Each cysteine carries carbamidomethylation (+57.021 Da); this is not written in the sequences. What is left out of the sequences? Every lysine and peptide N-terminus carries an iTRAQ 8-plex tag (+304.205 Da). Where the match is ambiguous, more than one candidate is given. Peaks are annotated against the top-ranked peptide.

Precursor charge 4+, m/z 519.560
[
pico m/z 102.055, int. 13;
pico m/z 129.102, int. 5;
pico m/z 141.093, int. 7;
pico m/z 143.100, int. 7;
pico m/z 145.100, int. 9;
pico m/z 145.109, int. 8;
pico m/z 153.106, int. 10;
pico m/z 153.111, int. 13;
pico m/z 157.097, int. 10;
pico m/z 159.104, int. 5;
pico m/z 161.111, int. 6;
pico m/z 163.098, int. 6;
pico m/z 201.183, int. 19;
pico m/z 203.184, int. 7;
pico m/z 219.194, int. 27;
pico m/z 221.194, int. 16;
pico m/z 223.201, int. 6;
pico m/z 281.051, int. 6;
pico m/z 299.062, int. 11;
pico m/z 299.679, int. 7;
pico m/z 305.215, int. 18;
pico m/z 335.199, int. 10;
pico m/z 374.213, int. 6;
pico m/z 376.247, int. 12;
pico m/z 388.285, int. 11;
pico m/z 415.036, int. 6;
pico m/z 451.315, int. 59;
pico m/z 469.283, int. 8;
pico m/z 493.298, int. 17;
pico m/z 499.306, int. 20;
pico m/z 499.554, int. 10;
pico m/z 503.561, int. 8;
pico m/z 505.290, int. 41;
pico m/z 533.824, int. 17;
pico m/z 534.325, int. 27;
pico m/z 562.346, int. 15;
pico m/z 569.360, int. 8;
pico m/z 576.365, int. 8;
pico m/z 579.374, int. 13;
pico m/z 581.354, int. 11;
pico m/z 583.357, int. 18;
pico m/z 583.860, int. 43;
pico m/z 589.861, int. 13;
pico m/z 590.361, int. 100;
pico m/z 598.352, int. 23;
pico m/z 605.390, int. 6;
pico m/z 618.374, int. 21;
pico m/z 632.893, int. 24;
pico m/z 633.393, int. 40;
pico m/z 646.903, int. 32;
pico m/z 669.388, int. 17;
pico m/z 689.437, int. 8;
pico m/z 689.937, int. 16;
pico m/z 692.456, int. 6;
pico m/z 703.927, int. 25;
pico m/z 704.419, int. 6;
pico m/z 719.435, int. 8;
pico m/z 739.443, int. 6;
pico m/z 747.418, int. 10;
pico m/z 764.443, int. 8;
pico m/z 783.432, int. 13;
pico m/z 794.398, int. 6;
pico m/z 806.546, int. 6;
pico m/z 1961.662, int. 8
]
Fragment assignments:
451.315 → y1+ +K
598.352 → y2+ +M[Oxidation]
299.679 → y2++
669.388 → y3+ +A
335.199 → y3++
783.432 → y4+ +N
376.247 → b1+ +A
505.290 → b2+ +E
618.374 → b3+ +L
747.418 → b4+ +E
590.361 → b5++ +K
646.903 → b6++ +L
703.927 → b7++ +N
739.443 → b8++ +A
605.390 → y3-CH4SO+
719.435 → y4-CH4SO+
581.354 → b5-H2O++
503.561 → p-CH4SO++++
102.055 → immonium E
305.215 → intact tag
704.419 → b7++ M+1
Putative peptide: AELEKLNAM[Oxidation]K (prob. 0.99)
Modifications: oxidation on M9 | Chemical formula: C70[13C]21H159N22[15N]3O26S | Calculated monoisotopic mass: 2074.2224 Da | Explained intensity: 45% | Backbone bonds with an ion: 9 of 9 | Precursor neutral mass: 2074.211 Da

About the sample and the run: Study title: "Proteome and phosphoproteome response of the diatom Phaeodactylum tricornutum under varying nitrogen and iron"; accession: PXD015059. The biological material was derived from Phaeodactylum tricornutum. The sample: material: cells; fraction: fraction 3. The instrument in this experiment was LTQ Orbitrap Velos.